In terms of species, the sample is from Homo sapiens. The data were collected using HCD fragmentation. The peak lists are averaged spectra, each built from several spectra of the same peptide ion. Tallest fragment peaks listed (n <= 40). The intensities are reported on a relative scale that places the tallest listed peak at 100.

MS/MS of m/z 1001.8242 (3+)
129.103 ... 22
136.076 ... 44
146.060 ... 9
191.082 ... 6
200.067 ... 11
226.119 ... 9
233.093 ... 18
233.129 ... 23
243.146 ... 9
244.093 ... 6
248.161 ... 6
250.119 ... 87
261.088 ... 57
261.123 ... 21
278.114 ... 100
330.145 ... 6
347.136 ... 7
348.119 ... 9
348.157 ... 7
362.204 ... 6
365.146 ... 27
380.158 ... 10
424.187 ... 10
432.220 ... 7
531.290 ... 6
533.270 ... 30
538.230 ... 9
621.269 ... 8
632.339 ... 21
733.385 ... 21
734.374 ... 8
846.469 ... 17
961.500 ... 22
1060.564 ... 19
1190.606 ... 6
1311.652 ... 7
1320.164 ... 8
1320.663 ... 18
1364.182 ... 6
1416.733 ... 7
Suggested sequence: NYSPYYNTIDDLKDQIVDLTVGNNKT
Chance of being right: 90%
Alternative assignments: n/a
Calculated monoisotopic mass: 3002.4509 Da
Explained intensity: 83%
Protein match: Keratin, type I cytoskeletal 9 (KRT9, P35527)
Location: 200-225
Residues the ladder does not order: N1-Y2, P4-K13, D14-I16, G22-N23, K25-T26
Peak identities: y2 at 248.16, y3 at 362.20, y5 at 533.27, y6 at 632.34, y7 at 733.39, y8 at 846.47, y9 at 961.50, y10 at 1060.56, y13 at 1416.73, y23^2 at 1320.16, b2 at 278.11, b3 at 365.15, y23-NH3^2 at 1311.65, b2-NH3 at 261.09, b3-H2O at 347.14, b3-NH3 at 348.12, a2 at 250.12, int(PY-CO) at 233.13, int(NK) at 243.15, int(DQ) at 244.09, int(PY) at 261.12, int(YSP-H2O) at 330.15, int(YSP) at 348.16, int(PYY) at 424.19, int(PYYN) at 538.23, imm(Y) at 136.08, y23^2 M+1 at 1320.66